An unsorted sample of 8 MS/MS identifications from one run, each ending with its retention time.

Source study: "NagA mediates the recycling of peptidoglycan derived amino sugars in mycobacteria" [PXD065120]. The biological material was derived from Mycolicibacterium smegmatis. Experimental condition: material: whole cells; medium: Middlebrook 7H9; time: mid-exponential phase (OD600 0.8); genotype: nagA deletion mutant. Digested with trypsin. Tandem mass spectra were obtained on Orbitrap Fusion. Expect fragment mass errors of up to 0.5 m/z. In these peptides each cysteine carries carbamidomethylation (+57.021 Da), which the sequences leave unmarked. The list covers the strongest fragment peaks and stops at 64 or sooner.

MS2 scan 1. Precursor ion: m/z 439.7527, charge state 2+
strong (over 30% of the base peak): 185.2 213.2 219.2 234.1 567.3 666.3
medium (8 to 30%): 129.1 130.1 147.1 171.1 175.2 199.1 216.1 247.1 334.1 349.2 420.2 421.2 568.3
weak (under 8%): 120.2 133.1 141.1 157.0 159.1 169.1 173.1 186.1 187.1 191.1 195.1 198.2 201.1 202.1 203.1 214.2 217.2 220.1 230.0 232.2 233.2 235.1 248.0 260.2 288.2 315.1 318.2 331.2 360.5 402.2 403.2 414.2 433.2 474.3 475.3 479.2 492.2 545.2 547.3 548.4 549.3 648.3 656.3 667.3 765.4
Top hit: LVVFADSK (confidence 99%)
Annotation: 147.1 (y_1), 234.1 (y_2), 349.2 (y_3), 420.2 (y_4), 567.3 (y_5), 666.3 (y_6), 334.1 (y_6(2+)), 765.4 (y_7), 213.2 (b_2), 129.1 (y_1-H2O), 216.1 (y_2-H2O), 331.2 (y_3-H2O), 402.2 (y_4-H2O), 549.3 (y_5-H2O), 648.3 (y_6-H2O), 195.1 (b_2-H2O), 185.2 (a_2), 120.2 (imm. F), 421.2 (y_4 isotope), 568.3 (y_5 isotope), 667.3 (y_6 isotope)
RT (min): 40.0

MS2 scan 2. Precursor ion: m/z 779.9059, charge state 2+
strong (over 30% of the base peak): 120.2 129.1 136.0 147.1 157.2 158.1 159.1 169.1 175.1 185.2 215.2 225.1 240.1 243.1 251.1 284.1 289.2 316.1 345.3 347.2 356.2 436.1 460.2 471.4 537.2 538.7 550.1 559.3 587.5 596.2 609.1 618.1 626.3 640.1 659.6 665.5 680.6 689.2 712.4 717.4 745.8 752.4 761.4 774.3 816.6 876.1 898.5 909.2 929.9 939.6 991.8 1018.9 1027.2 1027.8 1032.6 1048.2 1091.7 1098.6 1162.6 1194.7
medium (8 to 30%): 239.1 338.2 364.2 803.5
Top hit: LDPAAGAM[+15.9949]VSAVWVR (confidence 99%)
Annotation: 175.1 (y_1), 460.2 (y_3), 559.3 (y_4), 717.4 (y_6), 816.6 (y_7), 1091.7 (y_10), 1162.6 (y_11), 596.2 (b_7), 157.2 (y_1-H2O)
RT (min): 73.7

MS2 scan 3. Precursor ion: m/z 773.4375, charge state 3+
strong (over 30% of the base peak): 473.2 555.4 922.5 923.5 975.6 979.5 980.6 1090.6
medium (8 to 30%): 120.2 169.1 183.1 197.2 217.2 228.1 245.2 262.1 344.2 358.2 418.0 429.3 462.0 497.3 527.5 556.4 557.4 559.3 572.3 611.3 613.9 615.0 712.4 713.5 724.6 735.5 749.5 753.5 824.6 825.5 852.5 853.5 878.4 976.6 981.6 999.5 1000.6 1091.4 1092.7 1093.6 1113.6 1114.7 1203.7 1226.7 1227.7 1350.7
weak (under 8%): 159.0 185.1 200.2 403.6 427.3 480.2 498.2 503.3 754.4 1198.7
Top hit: REIGVPTVFNLLGPLTNPAGPR (confidence 99%)
Annotation: 497.3 (y_5), 611.3 (y_6), 712.4 (y_7), 825.5 (y_8), 922.5 (y_9), 462.0 (y_9(2+)), 979.5 (y_10), 1092.7 (y_11), 200.2 (b_3(2+)), 555.4 (b_5), 753.5 (b_7), 852.5 (b_8), 999.5 (b_9), 1113.6 (b_10), 1226.7 (b_11), 613.9 (b_11(2+)), 480.2 (y_5-NH3), 735.5 (b_7-H2O), 1198.7 (a_11), 498.2 (y_5 isotope), 556.4 (b_5 isotope), 713.5 (y_7 isotope), 754.4 (b_7 isotope), 853.5 (b_8 isotope), 923.5 (y_9 isotope), 980.6 (y_10 isotope), 1093.6 (y_11 isotope)
RT (min): 103.5

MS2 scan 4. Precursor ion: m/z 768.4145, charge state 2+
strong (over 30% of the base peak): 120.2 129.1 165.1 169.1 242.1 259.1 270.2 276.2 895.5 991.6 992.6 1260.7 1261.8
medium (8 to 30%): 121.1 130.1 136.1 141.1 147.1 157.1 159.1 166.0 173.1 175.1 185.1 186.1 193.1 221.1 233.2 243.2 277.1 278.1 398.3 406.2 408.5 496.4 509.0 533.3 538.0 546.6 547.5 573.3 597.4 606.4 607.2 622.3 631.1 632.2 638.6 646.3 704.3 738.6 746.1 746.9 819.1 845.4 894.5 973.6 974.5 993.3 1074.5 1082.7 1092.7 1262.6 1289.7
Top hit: FQPATPTFLNSGKK (confidence 99%)
Annotation: 147.1 (y_1), 533.3 (y_5), 894.5 (y_8), 991.6 (y_9), 496.4 (y_9(2+)), 1092.7 (y_10), 1260.7 (y_12), 631.1 (y_12(2+)), 276.2 (b_2), 1261.8 (b_12), 129.1 (y_1-H2O), 973.6 (y_9-H2O), 259.1 (b_2-NH3), 992.6 (y_9 isotope), 1262.6 (b_12 isotope)
RT (min): 42.7

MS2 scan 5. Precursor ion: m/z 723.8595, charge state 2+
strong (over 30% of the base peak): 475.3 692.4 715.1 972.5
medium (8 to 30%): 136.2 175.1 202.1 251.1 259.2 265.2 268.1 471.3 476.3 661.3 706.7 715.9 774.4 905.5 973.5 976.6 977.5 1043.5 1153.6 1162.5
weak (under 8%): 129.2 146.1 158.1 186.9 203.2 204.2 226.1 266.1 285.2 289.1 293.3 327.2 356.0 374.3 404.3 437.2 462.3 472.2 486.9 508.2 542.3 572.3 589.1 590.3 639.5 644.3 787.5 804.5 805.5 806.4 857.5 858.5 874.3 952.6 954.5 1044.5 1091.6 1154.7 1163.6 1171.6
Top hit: QRADAMLADAQTR (confidence 99%)
Annotation: 175.1 (y_1), 404.3 (y_3), 475.3 (y_4), 590.3 (y_5), 661.3 (y_6), 774.4 (y_7), 905.5 (y_8), 976.6 (y_9), 1091.6 (y_10), 1162.5 (y_11), 285.2 (b_2), 471.3 (b_4), 542.3 (b_5), 857.5 (b_8), 972.5 (b_9), 1043.5 (b_10), 1171.6 (b_11), 158.1 (y_1-NH3), 259.2 (y_2-NH3), 572.3 (y_5-H2O), 644.3 (y_6-NH3), 268.1 (b_2-NH3), 954.5 (b_9-H2O), 1153.6 (b_11-H2O), 715.1 (prec-H2O(2+)), 472.2 (b_4 isotope), 476.3 (y_4 isotope), 858.5 (b_8 isotope), 973.5 (b_9 isotope), 977.5 (y_9 isotope), 1044.5 (b_10 isotope), 1154.7 (b_11-H2O isotope), 1163.6 (y_11 isotope)
RT (min): 28.2

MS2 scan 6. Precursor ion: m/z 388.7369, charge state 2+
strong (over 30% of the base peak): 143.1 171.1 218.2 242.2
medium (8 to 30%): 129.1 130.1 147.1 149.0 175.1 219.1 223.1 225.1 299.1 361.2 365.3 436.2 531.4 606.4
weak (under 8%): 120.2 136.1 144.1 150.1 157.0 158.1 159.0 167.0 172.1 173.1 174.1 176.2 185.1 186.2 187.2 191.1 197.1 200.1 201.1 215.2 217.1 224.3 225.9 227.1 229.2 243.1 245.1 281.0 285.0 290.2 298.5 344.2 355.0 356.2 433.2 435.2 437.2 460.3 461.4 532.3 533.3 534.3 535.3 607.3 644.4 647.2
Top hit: AVAVAFAK (confidence 99%)
Annotation: 147.1 (y_1), 218.2 (y_2), 365.3 (y_3), 436.2 (y_4), 535.3 (y_5), 606.4 (y_6), 171.1 (b_2), 242.2 (b_3), 129.1 (y_1-H2O), 200.1 (y_2-H2O), 143.1 (a_2), 120.2 (imm. F), 437.2 (y_4 isotope), 607.3 (y_6 isotope)
RT (min): 32.9

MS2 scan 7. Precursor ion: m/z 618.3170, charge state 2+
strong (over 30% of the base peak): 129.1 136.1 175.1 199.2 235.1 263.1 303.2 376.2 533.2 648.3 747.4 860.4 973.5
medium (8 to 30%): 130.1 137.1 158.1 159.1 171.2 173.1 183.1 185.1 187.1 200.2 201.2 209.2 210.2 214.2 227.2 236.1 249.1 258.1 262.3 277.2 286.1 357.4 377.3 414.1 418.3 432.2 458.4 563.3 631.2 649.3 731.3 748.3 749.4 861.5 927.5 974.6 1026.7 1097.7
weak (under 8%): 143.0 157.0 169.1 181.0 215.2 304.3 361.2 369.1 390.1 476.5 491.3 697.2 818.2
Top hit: VYLIVDDDGAR (confidence 99%)
Annotation: 175.1 (y_1), 303.2 (y_3), 418.3 (y_4), 533.2 (y_5), 648.3 (y_6), 747.4 (y_7), 860.4 (y_8), 973.5 (y_9), 263.1 (b_2), 376.2 (b_3), 157.0 (y_1-H2O), 158.1 (y_1-NH3), 286.1 (y_3-NH3), 631.2 (y_6-NH3), 235.1 (a_2), 136.1 (imm. Y), 377.3 (b_3 isotope), 649.3 (y_6 isotope), 748.3 (y_7 isotope), 861.5 (y_8 isotope), 974.6 (y_9 isotope)
RT (min): 55.7

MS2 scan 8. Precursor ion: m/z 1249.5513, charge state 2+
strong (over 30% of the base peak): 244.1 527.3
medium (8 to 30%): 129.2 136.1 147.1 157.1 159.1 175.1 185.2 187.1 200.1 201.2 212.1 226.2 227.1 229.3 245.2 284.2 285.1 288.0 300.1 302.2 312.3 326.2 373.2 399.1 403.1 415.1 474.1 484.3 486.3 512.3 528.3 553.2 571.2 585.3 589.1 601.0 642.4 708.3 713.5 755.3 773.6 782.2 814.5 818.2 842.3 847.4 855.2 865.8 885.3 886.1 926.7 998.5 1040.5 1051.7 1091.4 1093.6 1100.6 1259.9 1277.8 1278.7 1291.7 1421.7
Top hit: DALDADGDDPNNWTLATGEPADPK (confidence 99%)
Annotation: 147.1 (y_1), 244.1 (y_2), 527.3 (y_5), 885.3 (y_9), 998.5 (y_10), 187.1 (b_2), 300.1 (b_3), 415.1 (b_4), 486.3 (b_5), 226.2 (y_2-H2O), 755.3 (b_8-H2O), 528.3 (y_5 isotope)
RT (min): 85.3